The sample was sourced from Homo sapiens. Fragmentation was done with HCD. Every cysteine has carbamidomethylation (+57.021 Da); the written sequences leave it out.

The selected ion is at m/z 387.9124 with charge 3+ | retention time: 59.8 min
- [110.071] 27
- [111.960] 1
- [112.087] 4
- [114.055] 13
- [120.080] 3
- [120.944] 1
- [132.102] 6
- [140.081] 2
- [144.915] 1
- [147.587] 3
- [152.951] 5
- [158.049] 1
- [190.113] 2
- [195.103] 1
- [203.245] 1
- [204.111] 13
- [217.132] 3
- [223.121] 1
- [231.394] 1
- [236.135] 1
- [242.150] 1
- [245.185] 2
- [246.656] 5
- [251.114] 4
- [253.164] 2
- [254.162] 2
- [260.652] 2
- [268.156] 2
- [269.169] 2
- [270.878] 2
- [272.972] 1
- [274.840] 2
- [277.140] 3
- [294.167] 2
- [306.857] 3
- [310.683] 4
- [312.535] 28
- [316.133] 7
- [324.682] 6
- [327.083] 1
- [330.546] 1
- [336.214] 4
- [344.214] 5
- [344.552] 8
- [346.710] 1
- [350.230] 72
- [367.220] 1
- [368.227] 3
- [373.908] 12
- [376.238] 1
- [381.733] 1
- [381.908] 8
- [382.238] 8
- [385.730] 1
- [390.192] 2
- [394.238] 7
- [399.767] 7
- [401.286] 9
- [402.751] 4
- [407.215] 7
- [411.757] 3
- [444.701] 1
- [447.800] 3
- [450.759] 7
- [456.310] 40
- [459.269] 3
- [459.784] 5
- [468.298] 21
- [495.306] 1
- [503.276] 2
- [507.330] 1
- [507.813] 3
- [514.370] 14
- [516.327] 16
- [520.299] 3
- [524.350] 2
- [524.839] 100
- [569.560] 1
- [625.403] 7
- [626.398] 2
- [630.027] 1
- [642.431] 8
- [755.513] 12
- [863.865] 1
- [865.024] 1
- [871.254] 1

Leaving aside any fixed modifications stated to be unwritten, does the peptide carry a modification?
Yes, it bears acetylation on the N-terminus.

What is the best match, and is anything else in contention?
1) (+42.01)-AHRLQIRLL (firm, 99%)

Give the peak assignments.
H immonium = 110.071, R-NH3 immonium = 112.087, b1 = 114.055, y1 = 132.102, b3-H2O 2+ = 195.103, b3 2+ = 204.111, a2 = 223.121, LQ internal = 242.150, y2 = 245.185, b2 = 251.114, b4 2+ = 260.652, HR internal = 294.167, b5 2+ = 324.682, y8 3+ = 350.230, p-H2O 3+ = 381.908, p-NH3 3+ = 382.238, b3-NH3 = 390.192, y3 = 401.286, b3 = 407.215, y7-NH3 2+ = 447.800, b7-NH3 2+ = 450.759, y7 2+ = 456.310, b7 2+ = 459.269, b4-NH3 = 503.276, y4 = 514.370, y8-NH3 2+ = 516.327, b4 = 520.299, y8 2+ = 524.839, y5-NH3 = 625.403, y5 = 642.431, y6 = 755.513